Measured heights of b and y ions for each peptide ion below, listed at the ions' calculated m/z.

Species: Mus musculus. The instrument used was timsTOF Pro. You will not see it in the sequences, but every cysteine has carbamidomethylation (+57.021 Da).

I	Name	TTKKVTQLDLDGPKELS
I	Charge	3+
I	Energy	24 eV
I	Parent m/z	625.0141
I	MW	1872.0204
394.24, 335 (b7++)
429.73, 652 (y8++)
450.78, 434 (b8++)
508.29, 341 (b9++)
564.83, 769 (b10++)
573.32, 428 (y5)
622.35, 999 (b11++)
630.35, 434 (y6)
650.86, 248 (b12++)
699.39, 316 (b13++)
707.87, 329 (y13++)
745.37, 410 (y7)
763.43, 422 (b14++)
787.47, 56 (b7)
827.95, 540 (b15++)
858.46, 310 (y8)
884.50, 509 (b16++)
900.55, 223 (b8)
973.48, 168 (y9)
1086.57, 130 (y10)
//

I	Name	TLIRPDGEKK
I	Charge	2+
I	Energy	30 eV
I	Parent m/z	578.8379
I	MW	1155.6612
461.27, 999 (y4)
484.32, 604 (b4)
581.38, 384 (b5)
673.35, 285 (y6)
696.40, 714 (b6)
753.43, 834 (b7)
829.45, 99 (y7)
882.47, 648 (b8)
942.54, 494 (y8)
1010.56, 428 (b9)
//

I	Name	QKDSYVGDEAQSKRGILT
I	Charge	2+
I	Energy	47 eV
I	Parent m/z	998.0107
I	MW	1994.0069
459.22, 999 (b4)
622.28, 315 (b5)
687.45, 386 (y6)
721.35, 789 (b6)
973.58, 403 (y9)
1093.48, 824 (b10)
1102.62, 158 (y10)
//

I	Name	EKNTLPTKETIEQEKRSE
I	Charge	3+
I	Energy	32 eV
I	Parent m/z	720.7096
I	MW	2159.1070
372.19, 350 (b3)
388.70, 604 (y6++)
391.19, 529 (y3)
473.24, 313 (b4)
509.76, 634 (y8++)
519.29, 380 (y4)
560.29, 492 (y9++)
571.81, 731 (b10++)
586.32, 365 (b5)
628.35, 239 (b11++)
648.33, 320 (y5)
688.85, 611 (y11++)
776.39, 522 (y6)
787.90, 999 (y13++)
844.45, 268 (y14++)
894.97, 589 (y15++)
905.43, 470 (y7)
912.51, 358 (b8)
951.99, 939 (y16++)
1018.52, 142 (y8)
1041.56, 306 (b9)
//